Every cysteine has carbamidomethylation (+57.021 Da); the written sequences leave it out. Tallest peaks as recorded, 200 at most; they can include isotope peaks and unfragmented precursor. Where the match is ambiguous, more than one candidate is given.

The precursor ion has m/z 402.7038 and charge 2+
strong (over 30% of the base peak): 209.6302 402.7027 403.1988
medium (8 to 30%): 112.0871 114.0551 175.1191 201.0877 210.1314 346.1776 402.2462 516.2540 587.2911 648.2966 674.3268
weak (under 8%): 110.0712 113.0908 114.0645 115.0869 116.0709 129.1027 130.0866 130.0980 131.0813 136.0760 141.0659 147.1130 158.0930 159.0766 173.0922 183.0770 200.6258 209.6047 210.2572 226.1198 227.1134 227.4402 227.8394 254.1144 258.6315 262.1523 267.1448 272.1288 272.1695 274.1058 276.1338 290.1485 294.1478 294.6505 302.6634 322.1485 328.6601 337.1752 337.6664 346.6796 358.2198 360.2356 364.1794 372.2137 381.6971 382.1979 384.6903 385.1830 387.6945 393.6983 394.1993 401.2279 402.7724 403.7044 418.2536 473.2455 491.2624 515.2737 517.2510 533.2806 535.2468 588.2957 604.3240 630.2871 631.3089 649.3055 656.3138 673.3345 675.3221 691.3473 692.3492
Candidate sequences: {"(+42.01)-ASADSRR": 0.98}
Mods: acetylation on the N-terminus
Theoretical neutral mass: 803.3886 Da
Precursor error: +5.5 ppm
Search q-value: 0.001
Residues the ladder does not order: S5-R6
Fragment ions: 175.1191 y1; 418.2536 y3; 533.2806 y4; 267.1448 y4++; 604.3240 y5; 302.6634 y5++; 691.3473 y6; 346.1776 y6++; 114.0551 b1; 201.0877 b2; 272.1288 b3; 630.2871 b6; 158.0930 y1-NH3; 515.2737 y4-H2O; 516.2540 y4-NH3; 258.6315 y4-NH3++; 587.2911 y5-NH3; 294.1478 y5-NH3++; 673.3345 y6-H2O; 674.3268 y6-NH3; 337.1752 y6-H2O++; 337.6664 y6-NH3++; 183.0770 b2-H2O; 254.1144 b3-H2O; 173.0922 a2; 393.6983 prec-H2O++; 402.7027 prec++; 131.0813 int. SA-CO; 141.0659 int. SA-H2O; 159.0766 int. SA; 274.1058 int. SAD; 112.0871 Imm-R-NH3; 113.0908 Imm-R-NH3 M+1; 294.6505 y5-NH3++ M+1; 346.6796 y6++ M+1; 394.1993 prec-H2O++ M+1; 588.2957 y5-NH3 M+1; 692.3492 y6 M+1

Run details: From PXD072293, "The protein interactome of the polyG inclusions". This one is from Homo sapiens. Recorded for this sample: strain: HEK293T; material: cells; genotype: nuclear polyG-EGFP overexpression; treatment: transfection with polyG-EGFP plasmid; time: 48 hours post transfection; extract: purified sarcosyl-insoluble inclusion fraction. Enzyme used for proteolysis: trypsin. Run on timsTOF Pro, fragmented with HCD.